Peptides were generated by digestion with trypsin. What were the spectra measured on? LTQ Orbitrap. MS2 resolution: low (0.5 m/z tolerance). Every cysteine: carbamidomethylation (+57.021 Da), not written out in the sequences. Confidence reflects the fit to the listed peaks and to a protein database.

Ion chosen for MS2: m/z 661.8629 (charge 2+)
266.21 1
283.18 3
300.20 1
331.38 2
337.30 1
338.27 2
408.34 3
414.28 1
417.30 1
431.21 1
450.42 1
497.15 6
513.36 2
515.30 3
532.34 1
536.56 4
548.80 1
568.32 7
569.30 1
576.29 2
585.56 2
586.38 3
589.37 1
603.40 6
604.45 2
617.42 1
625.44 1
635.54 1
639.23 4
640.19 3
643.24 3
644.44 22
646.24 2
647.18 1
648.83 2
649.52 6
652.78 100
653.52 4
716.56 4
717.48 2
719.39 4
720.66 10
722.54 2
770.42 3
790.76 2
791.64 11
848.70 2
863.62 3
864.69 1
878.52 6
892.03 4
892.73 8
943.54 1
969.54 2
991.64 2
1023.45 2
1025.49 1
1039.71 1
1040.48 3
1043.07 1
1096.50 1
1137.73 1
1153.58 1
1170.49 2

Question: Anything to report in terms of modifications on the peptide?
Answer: Yes, it has a heavy SILAC label on K13.

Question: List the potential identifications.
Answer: QGNMTAALQAALK(+6) [firm]

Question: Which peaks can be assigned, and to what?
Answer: b3-NH3 283.18, y4 408.34, b5-NH3 515.30, y5 536.56, b6-NH3 586.38, b6 603.40, b6 13C 604.45, y6 649.52, p-H2O 2+ 652.78, y7 720.66, b8-NH3 770.42, y8 791.64, y9 892.73, b10-NH3 969.54, b11-NH3 1040.48

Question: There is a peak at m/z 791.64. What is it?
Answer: The signal at m/z 791.64 is annotated y8: the last 8 residues (AALQAALK), charge 1+.

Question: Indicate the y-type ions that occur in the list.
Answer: y4, y5, y6, y7, y8 and y9.

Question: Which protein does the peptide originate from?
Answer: Actin-related protein 2/3 complex subunit 5 (Arpc5, Q9CPW4), residues 48 to 60.